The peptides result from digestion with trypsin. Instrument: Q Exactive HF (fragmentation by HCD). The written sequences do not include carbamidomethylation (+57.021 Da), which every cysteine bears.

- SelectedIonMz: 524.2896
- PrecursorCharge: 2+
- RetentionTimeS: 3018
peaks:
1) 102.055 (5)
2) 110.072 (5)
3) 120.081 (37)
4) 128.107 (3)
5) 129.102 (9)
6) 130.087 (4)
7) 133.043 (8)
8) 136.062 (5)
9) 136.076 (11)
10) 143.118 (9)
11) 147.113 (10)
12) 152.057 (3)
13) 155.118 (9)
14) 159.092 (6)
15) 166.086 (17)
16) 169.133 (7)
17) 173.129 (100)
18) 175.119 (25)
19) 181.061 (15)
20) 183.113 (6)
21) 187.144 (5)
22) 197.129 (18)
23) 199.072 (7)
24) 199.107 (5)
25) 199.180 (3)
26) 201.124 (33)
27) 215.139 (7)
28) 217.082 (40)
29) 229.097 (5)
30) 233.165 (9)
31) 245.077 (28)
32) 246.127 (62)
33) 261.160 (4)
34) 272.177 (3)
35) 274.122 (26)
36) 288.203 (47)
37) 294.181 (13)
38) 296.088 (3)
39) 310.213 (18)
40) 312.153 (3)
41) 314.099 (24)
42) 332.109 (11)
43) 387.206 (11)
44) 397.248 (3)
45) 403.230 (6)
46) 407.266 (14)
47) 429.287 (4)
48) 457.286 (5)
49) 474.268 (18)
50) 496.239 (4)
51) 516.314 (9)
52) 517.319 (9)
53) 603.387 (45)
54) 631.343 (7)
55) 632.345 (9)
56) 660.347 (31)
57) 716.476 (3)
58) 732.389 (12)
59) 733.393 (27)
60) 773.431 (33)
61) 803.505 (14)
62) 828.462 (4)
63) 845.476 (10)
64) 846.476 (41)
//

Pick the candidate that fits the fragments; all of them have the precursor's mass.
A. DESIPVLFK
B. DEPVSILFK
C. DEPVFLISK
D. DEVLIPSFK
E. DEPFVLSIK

A
Match counts for b and y ions: 8 for A, 5 for B, 3 for C, 4 for D and 3 for E.

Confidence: near certain
Peak annotations:
102.055 immonium E
120.081 immonium F
129.102 y1-18
130.087 y1-17
147.113 y1
217.082 a2
245.077 b2
294.181 y2
310.213 internal-IPV
314.099 b3-18
332.109 b3
397.248 internal-SIPV
407.266 y3
603.387 y5
716.476 y6
803.505 y7